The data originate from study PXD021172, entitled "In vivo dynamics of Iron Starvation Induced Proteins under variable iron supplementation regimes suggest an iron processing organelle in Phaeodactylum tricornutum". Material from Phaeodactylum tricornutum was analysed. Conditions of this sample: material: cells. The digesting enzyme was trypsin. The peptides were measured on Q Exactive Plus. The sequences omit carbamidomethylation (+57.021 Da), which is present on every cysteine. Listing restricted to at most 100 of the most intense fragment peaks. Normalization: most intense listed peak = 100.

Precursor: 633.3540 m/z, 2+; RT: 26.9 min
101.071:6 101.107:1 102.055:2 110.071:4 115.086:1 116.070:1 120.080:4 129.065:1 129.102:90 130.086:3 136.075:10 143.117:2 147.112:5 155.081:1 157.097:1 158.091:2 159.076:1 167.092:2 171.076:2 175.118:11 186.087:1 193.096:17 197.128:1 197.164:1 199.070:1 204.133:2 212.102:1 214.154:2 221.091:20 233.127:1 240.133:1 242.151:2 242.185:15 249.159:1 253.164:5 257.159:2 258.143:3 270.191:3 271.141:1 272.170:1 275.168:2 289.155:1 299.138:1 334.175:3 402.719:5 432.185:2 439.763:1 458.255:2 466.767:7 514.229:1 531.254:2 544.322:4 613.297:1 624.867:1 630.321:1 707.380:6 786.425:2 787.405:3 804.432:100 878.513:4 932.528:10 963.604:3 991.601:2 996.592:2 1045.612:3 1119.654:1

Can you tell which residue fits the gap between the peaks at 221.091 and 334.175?
The residue mass of leucine or isoleucine (L/I) is 113.084, which matches the gap of 113.084.

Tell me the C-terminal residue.
R (arginine).

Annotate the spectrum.
175.118 y1 +R, 544.322 y5, 707.380 y6 +Y, 804.432 y7 +P, 402.719 y7++, 932.528 y8 +K, 466.767 y8++, 1045.612 y9 +L, 221.091 b2 +GY, 334.175 b3 +L, 158.091 y1-NH3, 257.159 y2-NH3, 787.405 y7-NH3, 458.255 y8-NH3++, 193.096 a2, 242.185 int. LK, 271.141 int. GNV, 432.185 int. PYGN, 531.254 int. PYGNV, 630.321 int. PYGNVV, 101.107 immonium K, 136.075 immonium Y

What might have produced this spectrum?
* GYLKPYGNVVR | 0.99

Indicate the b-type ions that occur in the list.
b2 and b3.